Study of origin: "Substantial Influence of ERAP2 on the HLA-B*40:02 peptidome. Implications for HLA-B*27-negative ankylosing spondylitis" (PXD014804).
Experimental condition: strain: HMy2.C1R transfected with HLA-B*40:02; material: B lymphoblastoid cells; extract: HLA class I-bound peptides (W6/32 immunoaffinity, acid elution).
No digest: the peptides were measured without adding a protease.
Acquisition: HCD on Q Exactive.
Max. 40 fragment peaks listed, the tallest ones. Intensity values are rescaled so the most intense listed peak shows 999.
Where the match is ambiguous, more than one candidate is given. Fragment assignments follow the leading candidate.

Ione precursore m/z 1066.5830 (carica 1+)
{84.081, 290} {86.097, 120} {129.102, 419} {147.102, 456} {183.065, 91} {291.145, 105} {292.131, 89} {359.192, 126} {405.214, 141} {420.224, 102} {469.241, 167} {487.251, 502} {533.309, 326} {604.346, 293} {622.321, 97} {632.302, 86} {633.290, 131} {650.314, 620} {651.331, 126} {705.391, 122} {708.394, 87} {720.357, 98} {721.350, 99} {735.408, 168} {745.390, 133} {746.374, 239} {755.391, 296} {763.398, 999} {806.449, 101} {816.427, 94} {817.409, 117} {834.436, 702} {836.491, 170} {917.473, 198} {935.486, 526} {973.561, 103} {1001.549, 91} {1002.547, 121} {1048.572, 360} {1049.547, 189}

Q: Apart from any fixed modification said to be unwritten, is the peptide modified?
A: Nope.

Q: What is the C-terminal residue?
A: It is leucine or isoleucine (L/I).

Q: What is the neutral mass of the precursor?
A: With 1.00728 as the proton mass, (m/z − 1.00728) × 1 = 1065.576 Da.

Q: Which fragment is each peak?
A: 84.081 K-NH3 immonium | 86.097 L/I immonium | 292.131 internal QY | 359.192 b3 | 405.214 internal QYI | 420.224 internal KQY | 469.241 b4-H2O | 487.251 b4 | 533.309 internal KQYI | 622.321 a5 | 632.302 b5-H2O | 633.290 b5-NH3 | 650.314 b5 | 708.394 y6 | 735.408 a6 | 745.390 b6-H2O | 746.374 b6-NH3 | 763.398 b6 | 816.427 b7-H2O | 817.409 b7-NH3 | 834.436 b7 | 836.491 y7 | 917.473 b8-H2O | 935.486 b8 | 1048.572 parent-H2O | 1049.547 parent-NH3

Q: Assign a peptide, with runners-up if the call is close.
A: TEKQYIATI
Conf.: near certain

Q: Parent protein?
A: Nuclear pore complex protein Nup205 (NUP205, Q92621), residues 302 to 310.

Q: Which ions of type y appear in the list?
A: y6 and y7.